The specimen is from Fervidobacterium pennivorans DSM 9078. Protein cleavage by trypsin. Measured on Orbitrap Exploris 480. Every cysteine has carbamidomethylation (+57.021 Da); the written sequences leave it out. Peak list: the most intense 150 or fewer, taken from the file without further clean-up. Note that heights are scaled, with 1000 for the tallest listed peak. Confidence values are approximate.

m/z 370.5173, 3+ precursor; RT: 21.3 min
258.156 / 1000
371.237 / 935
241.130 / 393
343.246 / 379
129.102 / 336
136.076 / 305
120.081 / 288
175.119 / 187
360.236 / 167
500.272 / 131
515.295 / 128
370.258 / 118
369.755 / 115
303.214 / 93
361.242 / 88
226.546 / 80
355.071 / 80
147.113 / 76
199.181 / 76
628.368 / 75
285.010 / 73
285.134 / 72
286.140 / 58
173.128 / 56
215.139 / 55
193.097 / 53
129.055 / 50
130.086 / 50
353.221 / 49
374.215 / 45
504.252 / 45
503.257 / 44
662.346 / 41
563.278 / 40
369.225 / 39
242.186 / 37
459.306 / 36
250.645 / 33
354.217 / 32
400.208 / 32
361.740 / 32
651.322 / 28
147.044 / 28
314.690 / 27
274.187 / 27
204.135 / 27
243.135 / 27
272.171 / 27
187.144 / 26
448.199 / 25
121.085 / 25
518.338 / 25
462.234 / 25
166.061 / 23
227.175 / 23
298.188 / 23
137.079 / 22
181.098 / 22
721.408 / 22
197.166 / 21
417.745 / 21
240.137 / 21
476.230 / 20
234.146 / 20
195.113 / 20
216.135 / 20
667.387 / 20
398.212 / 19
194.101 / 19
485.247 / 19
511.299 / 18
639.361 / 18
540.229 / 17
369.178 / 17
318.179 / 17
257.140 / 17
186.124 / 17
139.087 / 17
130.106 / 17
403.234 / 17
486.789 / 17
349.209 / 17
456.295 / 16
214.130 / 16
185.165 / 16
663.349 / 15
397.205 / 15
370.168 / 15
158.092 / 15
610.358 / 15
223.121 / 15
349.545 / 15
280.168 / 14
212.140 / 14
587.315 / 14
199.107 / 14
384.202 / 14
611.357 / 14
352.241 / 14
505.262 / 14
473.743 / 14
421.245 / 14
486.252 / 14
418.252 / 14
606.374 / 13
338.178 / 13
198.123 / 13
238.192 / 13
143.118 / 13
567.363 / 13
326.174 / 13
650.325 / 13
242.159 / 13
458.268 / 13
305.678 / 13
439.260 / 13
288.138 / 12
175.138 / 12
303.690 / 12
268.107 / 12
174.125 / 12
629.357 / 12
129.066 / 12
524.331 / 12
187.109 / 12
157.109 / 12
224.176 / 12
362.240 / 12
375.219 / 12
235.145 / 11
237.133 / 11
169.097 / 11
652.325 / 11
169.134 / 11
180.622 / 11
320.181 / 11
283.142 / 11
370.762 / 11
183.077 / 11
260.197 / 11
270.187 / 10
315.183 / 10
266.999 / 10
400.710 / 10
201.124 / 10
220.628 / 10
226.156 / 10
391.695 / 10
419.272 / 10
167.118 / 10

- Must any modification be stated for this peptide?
  Negative.

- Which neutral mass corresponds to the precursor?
  The expression (m/z − 1.00728) × 3 evaluates to 1108.530 Da.

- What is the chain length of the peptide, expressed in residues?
  The peptide has 10 residues.

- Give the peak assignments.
  147.113 y1 | 204.135 y2 | 318.179 y3 | 462.234 y5 | 563.278 y6 | 662.346 y7 | 400.208 y8 2+ | 473.743 y9 2+ | 448.199 b3 | 129.102 y1-H2O | 130.086 y1-NH3 | 186.124 y2-H2O | 187.109 y2-NH3 | 391.695 y8-NH3 2+ | 283.142 a2 | 120.081 imm. F | 136.076 imm. Y | 121.085 imm. F iso1 | 130.106 y1-H2O iso1 | 137.079 imm. Y iso1 | 400.710 y8 2+ iso1 | 663.349 y7 iso1

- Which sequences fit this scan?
  YFHVTGSNGK
How sure: almost certain

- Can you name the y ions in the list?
  y1, y2, y3, y5, y6, y7, y8 and y9.

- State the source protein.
  tetrahydrofolate synthase (Ferpe_0757, H9UBI2), residues 45 to 54.

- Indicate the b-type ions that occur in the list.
  b3.

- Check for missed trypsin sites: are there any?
  Missed sites: 0.